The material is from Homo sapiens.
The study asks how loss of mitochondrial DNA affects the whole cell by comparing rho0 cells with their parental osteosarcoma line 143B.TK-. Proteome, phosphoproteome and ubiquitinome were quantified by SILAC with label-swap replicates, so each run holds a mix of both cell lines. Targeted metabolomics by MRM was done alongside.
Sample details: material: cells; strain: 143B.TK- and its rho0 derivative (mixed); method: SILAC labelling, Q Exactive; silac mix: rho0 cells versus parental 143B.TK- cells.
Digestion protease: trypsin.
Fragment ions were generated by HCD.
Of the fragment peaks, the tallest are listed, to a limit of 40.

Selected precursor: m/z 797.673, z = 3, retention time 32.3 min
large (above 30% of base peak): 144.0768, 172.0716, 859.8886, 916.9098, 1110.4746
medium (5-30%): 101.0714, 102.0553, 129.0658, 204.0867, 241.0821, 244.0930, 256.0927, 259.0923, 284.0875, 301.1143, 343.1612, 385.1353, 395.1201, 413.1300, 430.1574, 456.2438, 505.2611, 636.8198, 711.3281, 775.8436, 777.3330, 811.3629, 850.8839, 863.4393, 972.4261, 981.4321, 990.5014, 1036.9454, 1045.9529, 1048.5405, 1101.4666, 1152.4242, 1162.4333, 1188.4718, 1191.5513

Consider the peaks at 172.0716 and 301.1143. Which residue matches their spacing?
A residue mass of 129.0426, that of glutamate (E), matches the observed gap of 129.0427.

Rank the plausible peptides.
{"(+43.01)-QEEENPAEETGEEKQDTQEK": "firm"}

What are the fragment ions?
505.2611 y4; 1191.5513 y10; 711.3281 y12²⁺ +ET; 775.8436 y13²⁺ +E; 811.3629 y14²⁺ +A; 859.8886 y15²⁺ +P; 916.9098 y16²⁺ +N; 981.4321 y17²⁺ +E; 1045.9529 y18²⁺ +E; 1110.4746 y19²⁺ +E; 172.0716 b1 +(+43.01)-Q; 301.1143 b2 +E; 430.1574 b3 +E; 850.8839 y15-H2O²⁺; 972.4261 y17-H2O²⁺; 1036.9454 y18-H2O²⁺; 1101.4666 y19-H2O²⁺; 284.0875 b2-NH3; 413.1300 b3-NH3; 144.0768 a1; 241.0821 int. EE-H2O; 244.0930 int. EN; 259.0923 int. EE; 101.0714 Imm-Q; 102.0553 Imm-E

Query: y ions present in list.
y4, y10, y12, y13, y14, y15, y16, y17, y18 and y19.